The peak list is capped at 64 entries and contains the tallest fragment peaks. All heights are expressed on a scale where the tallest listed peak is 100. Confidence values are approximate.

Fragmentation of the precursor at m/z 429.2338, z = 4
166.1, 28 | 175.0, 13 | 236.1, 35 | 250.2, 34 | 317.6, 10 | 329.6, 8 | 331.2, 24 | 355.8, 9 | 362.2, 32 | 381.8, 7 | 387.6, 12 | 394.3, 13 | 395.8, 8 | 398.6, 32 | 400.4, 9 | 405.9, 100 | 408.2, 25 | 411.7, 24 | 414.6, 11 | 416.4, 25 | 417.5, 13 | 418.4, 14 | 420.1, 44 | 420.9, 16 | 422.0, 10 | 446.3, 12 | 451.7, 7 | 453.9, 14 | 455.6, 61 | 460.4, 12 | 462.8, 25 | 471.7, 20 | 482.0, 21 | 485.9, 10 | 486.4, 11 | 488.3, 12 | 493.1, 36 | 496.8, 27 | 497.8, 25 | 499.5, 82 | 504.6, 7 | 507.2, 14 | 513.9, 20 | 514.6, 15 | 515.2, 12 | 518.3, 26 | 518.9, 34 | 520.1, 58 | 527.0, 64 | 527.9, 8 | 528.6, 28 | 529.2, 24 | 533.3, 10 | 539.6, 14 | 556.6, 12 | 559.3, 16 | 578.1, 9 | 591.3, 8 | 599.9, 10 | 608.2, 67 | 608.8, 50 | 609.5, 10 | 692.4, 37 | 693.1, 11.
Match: [TMTpro]-GHYQEHVIDRR 0.99
Formula: C68[13C]7H117N23[15N]2O21 | Theoretical neutral mass: 1712.9031 Da | Bonds covered: 10 of 10 | Residues whose order the peaks leave open: none
Marked peaks: y1 175.0; y2 331.2; y3 446.3; y4 559.3; y5++ 329.6; y6++ 398.6; y7++ 462.8; y8++ 527.0; y9++ 608.2; y9+++ 405.9; b1 362.2; b2++ 250.2; b4++ 395.8; b5++ 460.4; b9++ 692.4

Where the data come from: The sample analysed here came from Mus musculus. Conditions of this sample: material: retina; mixed conditions: nine mouse strains at 4, 12 and 18 months, both sexes, plus pooled carrier channel. Digestion enzyme: trypsin. Peptides were fragmented with CID and the spectra were recorded on Orbitrap Eclipse. The fragment scans are low resolution (about ±0.5 m/z).